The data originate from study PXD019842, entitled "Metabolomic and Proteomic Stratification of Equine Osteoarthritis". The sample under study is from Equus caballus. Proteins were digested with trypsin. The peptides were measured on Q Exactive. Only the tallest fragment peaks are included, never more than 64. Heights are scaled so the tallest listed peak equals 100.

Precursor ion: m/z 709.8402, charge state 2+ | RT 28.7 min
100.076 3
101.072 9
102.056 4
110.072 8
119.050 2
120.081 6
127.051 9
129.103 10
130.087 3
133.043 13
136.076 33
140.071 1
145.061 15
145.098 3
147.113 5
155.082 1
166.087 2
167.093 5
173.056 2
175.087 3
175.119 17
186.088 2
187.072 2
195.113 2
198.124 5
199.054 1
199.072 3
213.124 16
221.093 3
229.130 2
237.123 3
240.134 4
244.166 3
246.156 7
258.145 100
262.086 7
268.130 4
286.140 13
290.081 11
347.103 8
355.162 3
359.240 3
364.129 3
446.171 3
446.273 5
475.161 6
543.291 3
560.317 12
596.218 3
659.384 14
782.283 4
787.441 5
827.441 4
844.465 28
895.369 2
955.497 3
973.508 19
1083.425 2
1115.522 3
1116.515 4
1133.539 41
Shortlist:
1. (cam)-DIC(cam)EGQVNSLAR (prob. 75%)
2. D(cam)IC(cam)EGQVNSLAR (prob. 15%)
From protein: Complement C3 (C3, A0A9L0RG95) | Protein positions: 1229-1240 | Organism: Equus caballus
Interpreted peaks under the best match: 175.119 = y1; 246.156 = y2; 359.240 = y3; 446.273 = y4; 560.317 = y5; 659.384 = y6; 787.441 = y7; 844.465 = y8; 973.508 = y9; 1133.539 = y10; 173.056 = b1; 286.140 = b2; 446.171 = b3; 229.130 = y2-NH3; 543.291 = y5-NH3; 827.441 = y8-NH3; 955.497 = y9-H2O; 1115.522 = y10-H2O; 1116.515 = y10-NH3; 268.130 = b2-H2O; 145.061 = a1; 258.145 = a2; 186.088 = int. GQ; 187.072 = int. EG; 262.086 = int. C(cam)E-CO; 290.081 = int. C(cam)E; 347.103 = int. C(cam)EG; 475.161 = int. C(cam)EGQ; 101.072 = imm Q; 102.056 = imm E; 133.043 = imm C(cam)